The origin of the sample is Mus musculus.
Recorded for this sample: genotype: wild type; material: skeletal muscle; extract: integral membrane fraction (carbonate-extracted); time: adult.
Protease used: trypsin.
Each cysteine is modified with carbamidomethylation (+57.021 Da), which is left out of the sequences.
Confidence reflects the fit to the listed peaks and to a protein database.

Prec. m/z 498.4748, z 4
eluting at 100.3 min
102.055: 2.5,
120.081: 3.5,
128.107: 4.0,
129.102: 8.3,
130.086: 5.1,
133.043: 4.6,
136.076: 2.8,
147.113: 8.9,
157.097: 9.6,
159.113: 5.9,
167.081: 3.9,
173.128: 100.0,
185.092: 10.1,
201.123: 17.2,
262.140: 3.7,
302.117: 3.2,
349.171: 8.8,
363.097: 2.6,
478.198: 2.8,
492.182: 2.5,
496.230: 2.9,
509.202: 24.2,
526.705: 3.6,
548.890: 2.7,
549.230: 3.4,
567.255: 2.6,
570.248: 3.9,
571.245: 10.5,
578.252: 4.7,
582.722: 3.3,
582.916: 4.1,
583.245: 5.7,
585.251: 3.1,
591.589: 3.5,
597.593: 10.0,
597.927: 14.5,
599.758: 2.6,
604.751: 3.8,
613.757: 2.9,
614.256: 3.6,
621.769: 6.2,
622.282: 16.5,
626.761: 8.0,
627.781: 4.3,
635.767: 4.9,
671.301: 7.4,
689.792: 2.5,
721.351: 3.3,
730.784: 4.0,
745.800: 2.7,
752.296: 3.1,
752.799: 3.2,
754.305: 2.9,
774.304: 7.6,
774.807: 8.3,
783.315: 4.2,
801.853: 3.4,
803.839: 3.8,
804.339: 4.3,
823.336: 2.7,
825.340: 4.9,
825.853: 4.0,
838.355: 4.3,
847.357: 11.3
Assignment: none found
Measured neutral mass: 1989.870 Da